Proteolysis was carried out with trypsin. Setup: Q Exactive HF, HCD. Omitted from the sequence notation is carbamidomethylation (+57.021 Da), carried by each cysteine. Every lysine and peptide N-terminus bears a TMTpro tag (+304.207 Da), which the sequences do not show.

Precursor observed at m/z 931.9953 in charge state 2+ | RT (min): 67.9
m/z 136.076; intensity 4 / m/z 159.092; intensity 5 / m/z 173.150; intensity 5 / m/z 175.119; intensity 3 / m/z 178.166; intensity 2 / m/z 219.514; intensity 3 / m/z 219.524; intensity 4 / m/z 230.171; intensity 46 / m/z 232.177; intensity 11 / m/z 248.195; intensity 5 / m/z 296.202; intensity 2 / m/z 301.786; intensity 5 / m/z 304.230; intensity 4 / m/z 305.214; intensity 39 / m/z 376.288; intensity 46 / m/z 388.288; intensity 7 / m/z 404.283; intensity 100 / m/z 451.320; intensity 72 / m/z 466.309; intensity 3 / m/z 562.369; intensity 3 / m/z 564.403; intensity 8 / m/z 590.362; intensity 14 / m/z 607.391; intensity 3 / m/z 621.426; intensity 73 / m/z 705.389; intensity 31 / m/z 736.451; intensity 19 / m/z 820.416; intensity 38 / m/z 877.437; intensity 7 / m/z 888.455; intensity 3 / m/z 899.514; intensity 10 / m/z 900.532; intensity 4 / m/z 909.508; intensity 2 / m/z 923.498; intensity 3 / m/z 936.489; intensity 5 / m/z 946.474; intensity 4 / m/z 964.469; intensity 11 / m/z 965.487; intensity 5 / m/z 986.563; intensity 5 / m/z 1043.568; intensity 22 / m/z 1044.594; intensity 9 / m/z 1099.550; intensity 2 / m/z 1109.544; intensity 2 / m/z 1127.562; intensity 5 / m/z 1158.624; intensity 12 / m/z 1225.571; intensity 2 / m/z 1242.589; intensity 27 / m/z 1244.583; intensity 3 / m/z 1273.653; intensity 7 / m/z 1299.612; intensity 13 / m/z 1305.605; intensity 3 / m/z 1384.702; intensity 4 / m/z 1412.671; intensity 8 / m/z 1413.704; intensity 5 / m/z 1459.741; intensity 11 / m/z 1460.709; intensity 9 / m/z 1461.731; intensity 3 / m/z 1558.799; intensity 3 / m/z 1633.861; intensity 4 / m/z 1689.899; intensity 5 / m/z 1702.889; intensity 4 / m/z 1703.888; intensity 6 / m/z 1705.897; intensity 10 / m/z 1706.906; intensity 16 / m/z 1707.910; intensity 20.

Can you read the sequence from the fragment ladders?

Precursor: m/z 931.9953; charge: 2+; neutral mass: 1861.976 Da.

y fragments, read from the C-terminus, starting with one water and one proton (19.018):
y1 451.320: +432.302 = K(+304.21)
y2 564.403: +113.083 = L/I
y3 621.426: +57.023 = G
y4 736.451: +115.025 = D
y5 899.514: +163.063 = Y
y7 1043.568: +144.054 = tentatively G + S, order unknown
Between the last y ion and the whole peptide (MH+): 819.42 = residues left unassigned

b series from the N-terminal end, starting value H+ (1.007):
b1 404.283: +403.276 = V with the terminal +304.21
b2 590.362: +186.079 = W
b3 705.389: +115.027 = D
b4 820.416: +115.027 = D
b5 877.437: +57.021 = G
b6 964.469: +87.032 = S
b? 1412.671: +448.202 = residues left unassigned
Between the last b ion and the whole peptide (MH+ - H2O): 432.30 = K(+304.21)

Spectrum assigned to VWDDGSYDGIK (calc. 1861.971 Da). Caveat: nothing in these steps tells L from I.

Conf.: 0.99
Peak labels: Imm-Y 136.076 | Imm-W 159.092 | tag ion 305.214 | a1 376.288 | b1 404.283 | y1 451.320 | a2 562.369 | y2 564.403 | b2 590.362 | y3 621.426 | b3 705.389 | y4 736.451 | b4 820.416 | b5 877.437 | y5 899.514 | b6 964.469 | y7 1043.568 | b10 1412.671